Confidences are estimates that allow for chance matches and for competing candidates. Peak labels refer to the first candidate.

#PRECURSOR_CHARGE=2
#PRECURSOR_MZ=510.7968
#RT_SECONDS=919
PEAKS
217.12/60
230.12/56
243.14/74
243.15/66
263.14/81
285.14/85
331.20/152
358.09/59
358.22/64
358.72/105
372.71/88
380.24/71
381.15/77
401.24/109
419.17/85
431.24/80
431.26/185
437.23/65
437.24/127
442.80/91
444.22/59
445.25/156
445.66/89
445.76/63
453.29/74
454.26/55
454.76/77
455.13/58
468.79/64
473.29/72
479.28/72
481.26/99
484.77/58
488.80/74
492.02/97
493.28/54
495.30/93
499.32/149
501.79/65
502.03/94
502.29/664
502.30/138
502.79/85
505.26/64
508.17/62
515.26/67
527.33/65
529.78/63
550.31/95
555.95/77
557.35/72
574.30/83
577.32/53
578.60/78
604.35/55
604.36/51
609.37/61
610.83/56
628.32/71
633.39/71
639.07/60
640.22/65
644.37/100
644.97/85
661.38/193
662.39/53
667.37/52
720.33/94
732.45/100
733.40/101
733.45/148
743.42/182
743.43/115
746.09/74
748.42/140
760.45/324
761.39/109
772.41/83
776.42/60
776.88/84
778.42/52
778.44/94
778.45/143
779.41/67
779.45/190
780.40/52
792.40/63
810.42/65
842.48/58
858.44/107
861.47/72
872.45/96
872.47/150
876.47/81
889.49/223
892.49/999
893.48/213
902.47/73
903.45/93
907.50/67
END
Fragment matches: 892.49 y7; 502.29 p-NH3²⁺; 760.45 b6; 889.49 b7; 661.38 b5; 743.42 b6-NH3; 445.25 b7²⁺; 331.20 b5²⁺; 872.47 b7-NH3; 732.45 a6; 778.44 y6; 243.14 b2; 501.79 p-H2O²⁺; 505.26 y4-H2O
Sequence: KNVRYVEL
Probability: 95%
Close rivals: none found
Formula: C46H77N13O13 | Calculated mass: 1019.5764 Da | Precursor error: +2.6 ppm | Matched intensity: 32% | Source protein: Aldo-keto reductase family 1 member D1 (Akr1d1, Q8VCX1) | Measured neutral mass: 1019.579 Da

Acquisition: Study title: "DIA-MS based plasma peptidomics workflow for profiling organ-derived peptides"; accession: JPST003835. The sample originates from Mus musculus. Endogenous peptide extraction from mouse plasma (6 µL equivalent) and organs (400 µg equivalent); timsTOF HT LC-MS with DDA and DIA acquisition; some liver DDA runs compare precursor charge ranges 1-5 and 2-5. No protease digestion was performed before the peptides were measured. The peptides were measured on timsTOF HT.